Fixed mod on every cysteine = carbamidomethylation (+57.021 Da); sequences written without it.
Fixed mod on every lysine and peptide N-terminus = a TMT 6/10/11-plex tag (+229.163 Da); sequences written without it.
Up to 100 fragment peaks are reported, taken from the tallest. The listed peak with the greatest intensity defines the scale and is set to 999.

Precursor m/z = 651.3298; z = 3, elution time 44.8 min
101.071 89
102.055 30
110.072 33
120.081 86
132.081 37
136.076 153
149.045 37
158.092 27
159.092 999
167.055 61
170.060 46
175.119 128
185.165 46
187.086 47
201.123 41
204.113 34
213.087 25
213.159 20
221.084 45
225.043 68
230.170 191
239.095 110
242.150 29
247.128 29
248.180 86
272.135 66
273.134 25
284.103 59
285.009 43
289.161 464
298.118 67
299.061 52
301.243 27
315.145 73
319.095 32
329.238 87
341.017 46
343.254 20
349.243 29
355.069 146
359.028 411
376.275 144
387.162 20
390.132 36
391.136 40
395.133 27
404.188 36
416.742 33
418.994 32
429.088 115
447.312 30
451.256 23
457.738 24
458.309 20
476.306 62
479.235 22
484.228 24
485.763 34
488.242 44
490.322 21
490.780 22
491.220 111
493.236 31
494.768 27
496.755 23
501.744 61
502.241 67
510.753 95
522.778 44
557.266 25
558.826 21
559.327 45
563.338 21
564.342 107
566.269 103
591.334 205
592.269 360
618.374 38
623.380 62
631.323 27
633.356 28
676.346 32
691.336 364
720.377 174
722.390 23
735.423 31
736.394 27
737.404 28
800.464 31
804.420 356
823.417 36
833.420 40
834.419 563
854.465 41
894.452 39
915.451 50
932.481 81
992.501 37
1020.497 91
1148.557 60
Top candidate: VFDENWQLVTSDNR
Confidence in the match: 99%
Close rivals: none close
Mods: only the fixed ones; Elemental formula: C83[13C]4H131N22[15N]O28; Calculated mass: 1950.9638 Da; Cleavages seen: 13 of 13; Source protein: Uncharacterized protein (DQK91_08590, A0A6P1ZHH7); Location: 100-113; Neutral mass: 1950.968 Da; Order taken from the database: none
Peaks accounted for:
175.119  y1
289.161  y2
404.188  y3
491.220  y4
592.269  y5
691.336  y6
804.420  y7
932.481  y8
329.238  b1
476.306  b2
591.334  b3
720.377  b4
834.419  b5
1020.497  b6
1148.557  b7
158.092  y1-NH3
272.135  y2-NH3
387.162  y3-NH3
915.451  y8-NH3
457.738  y8-H2O^2
301.243  a1
563.338  a3
992.501  a6
185.165  int. LV-CO
201.123  int. VT
213.159  int. LV
242.150  int. QL
315.145  int. WQ
101.071  immonium Q
102.055  immonium E
120.081  immonium F
159.092  immonium W
230.170  whole tag

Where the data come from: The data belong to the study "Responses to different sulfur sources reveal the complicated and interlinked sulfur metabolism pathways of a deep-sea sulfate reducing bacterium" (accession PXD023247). The sample was sourced from Oceanidesulfovibrio marinus. Sample details: run type: fraction series; strain: CS1; material: cells. Enzymatic digestion was performed using trypsin. Acquired on Q Exactive Plus with HCD.